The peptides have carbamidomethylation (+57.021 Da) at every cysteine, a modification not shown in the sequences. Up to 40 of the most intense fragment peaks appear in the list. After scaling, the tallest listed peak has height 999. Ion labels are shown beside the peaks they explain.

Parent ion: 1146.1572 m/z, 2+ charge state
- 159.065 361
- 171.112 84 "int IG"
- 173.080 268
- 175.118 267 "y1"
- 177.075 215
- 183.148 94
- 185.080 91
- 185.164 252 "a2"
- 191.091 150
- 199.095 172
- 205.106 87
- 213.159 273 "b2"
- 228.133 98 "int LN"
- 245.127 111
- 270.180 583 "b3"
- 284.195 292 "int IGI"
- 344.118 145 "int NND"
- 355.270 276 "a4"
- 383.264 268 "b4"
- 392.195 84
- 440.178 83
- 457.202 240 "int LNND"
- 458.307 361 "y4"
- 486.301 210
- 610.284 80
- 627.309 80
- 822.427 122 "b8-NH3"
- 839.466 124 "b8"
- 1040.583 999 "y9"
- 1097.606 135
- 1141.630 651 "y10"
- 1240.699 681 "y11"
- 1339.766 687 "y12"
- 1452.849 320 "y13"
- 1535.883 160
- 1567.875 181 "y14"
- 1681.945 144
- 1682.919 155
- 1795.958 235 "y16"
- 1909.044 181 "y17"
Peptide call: VIGILNNDIVVTPGWLEGLLR
Chance of being right: 0.99
Mods: none | Formula: C106H175N27O29 | Error: -2.2 ppm | Share of listed intensity explained: 73% | Bonds covered: 12 of 20 | Neutral mass: 2290.300 Da | Order not fixed by the main ion series: V1-I2, P13-E17, G18-L20

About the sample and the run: The sample was sourced from Nitrospira moscoviensis. The peptides come from proteins digested with trypsin. The instrument was Q Exactive.